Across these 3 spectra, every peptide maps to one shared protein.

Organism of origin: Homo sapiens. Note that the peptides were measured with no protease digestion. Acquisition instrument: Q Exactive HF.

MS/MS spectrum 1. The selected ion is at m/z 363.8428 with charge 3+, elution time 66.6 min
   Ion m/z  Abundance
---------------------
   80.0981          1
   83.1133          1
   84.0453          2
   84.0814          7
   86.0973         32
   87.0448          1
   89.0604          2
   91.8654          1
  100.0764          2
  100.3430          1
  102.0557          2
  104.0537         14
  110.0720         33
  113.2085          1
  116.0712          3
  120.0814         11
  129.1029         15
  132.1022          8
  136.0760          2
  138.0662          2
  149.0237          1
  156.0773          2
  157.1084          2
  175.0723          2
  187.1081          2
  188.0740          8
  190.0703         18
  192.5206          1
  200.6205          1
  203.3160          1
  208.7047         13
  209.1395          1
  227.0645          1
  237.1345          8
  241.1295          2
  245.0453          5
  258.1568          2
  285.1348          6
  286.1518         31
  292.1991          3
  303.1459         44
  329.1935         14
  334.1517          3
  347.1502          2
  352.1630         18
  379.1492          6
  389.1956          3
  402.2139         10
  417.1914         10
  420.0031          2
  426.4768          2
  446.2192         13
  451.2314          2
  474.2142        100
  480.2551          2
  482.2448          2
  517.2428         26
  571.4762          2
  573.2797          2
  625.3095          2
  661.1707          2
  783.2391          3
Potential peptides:
1) REMGVDVHF, probability 0.99
Identified fragments: b4 = 474.2142, y2 = 303.1459, Imm-H = 110.0720, b2 = 286.1518, y4 = 517.2428, internal DVH = 352.1630, Imm-M = 104.0537, a4 = 446.2192, Imm-F = 120.0814, y3 = 402.2139, b3 = 417.1914, internal VH = 237.1345, y2-H2O = 285.1348, a3 = 389.1956, a2 = 258.1568, b5 = 573.2797, Imm-E = 102.0557, Imm-E-H2O = 84.0453, internal VDVH = 451.2314, internal VH-CO = 209.1395

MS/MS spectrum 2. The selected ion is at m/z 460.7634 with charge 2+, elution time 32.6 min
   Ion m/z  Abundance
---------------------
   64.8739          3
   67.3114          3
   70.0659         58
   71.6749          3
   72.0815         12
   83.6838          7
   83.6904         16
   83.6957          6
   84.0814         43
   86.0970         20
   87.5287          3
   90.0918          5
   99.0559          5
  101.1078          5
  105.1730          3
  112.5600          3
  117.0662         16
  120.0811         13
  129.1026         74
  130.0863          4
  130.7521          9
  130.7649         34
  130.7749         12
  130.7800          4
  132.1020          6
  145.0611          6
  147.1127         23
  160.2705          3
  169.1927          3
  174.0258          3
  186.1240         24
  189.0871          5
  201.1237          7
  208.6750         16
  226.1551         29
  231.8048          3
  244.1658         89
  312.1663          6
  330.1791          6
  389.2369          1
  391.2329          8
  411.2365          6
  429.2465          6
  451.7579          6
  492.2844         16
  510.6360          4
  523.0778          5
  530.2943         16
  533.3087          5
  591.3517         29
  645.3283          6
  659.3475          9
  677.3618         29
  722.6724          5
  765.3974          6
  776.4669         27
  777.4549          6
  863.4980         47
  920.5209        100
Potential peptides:
1) GSGKVTFPK, probability 0.99
Identified fragments: parent = 920.5209, y2 = 244.1658, y1-H2O = 129.1026, Imm-P = 70.0659, y8 = 863.4980, Imm-K-NH3 = 84.0814, y5 = 591.3517, y2-H2O = 226.1551, b7 = 677.3618, y7 = 776.4669, internal GK = 186.1240, y1 = 147.1127, b6 = 530.2943, a2 = 117.0662, y4 = 492.2844, Imm-F = 120.0811, Imm-V = 72.0815, b7-H2O = 659.3475, y3 = 391.2329, internal VT = 201.1237, b2 = 145.0611, parent-H2O 2+ = 451.7579, b4 = 330.1791, b5-H2O = 411.2365, b4-H2O = 312.1663, b5 = 429.2465, Imm-K = 101.1078, y1-NH3 = 130.0863

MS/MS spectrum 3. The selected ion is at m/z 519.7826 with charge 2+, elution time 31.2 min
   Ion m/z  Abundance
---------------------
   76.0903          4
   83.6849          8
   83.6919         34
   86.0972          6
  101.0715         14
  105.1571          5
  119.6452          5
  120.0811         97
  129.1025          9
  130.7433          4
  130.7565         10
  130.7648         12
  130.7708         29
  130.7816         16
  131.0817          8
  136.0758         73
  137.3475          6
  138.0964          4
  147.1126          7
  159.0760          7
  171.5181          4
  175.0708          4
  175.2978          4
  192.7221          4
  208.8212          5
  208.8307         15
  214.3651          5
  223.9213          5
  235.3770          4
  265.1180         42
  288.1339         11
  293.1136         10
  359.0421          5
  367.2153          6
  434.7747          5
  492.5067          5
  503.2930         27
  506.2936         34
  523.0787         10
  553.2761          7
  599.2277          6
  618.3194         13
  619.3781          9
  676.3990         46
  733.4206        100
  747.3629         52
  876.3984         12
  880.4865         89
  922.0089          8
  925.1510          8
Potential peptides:
1) GTFGGLGSKSK, probability 0.99
Identified fragments: y8 = 733.4206, Imm-F = 120.0811, y9 = 880.4865, y7 = 676.3990, y5 = 506.2936, b3-H2O = 288.1339, y6 = 619.3781, y1-H2O = 129.1025, a2 = 131.0817, b2 = 159.0760, y1 = 147.1126, Imm-L/I = 86.0972, y8 2+ = 367.2153

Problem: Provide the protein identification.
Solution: Neuroblast differentiation-associated protein AHNAK (AHNAK, Q09666).